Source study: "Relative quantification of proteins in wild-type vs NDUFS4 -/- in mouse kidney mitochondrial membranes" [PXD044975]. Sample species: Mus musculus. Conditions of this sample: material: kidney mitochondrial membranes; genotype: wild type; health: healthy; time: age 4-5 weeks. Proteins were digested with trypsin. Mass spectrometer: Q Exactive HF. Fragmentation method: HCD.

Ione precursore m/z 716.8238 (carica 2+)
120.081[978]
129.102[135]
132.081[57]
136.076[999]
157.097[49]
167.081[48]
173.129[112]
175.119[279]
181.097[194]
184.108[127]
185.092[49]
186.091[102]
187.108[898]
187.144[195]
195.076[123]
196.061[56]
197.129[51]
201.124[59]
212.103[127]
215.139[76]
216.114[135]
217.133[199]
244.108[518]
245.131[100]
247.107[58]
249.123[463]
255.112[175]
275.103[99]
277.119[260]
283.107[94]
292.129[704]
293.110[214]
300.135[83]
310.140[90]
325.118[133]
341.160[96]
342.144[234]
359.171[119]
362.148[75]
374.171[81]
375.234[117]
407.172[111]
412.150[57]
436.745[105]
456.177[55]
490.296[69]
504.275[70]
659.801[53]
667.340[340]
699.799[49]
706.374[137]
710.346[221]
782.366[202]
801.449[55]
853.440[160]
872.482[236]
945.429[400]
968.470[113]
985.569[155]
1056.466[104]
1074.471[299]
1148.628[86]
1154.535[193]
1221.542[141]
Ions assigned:
  175.12 y1 +R
  375.23 y3 +TV
  504.28 y4 +E
  667.34 y5 +Y
  782.37 y6 +D
  945.43 y7 +Y
  1074.47 y8 +E
  1221.54 y9 +F
  659.80 y10²⁺ +P
  212.10 b2 +NP
  359.17 b3 +F
  1056.47 y8-H2O
  195.08 b2-NH3
  341.16 b3-H2O
  342.14 b3-NH3
  184.11 a2
  374.17 internal PFE
  120.08 Imm-F
  136.08 Imm-Y
Top candidate: NPFEYDYETVR, probability 0.99
Modified residues: none; Formula: C65H89N15O22; Calculated monoisotopic mass: 1431.6307 Da; Error: +1.7 ppm; Intensity explained: 40%; Backbone bonds with an ion: 9 of 10; Neutral mass: 1431.633 Da; Cleavage: one end was not made by the enzyme; Order taken from the database: T9-V10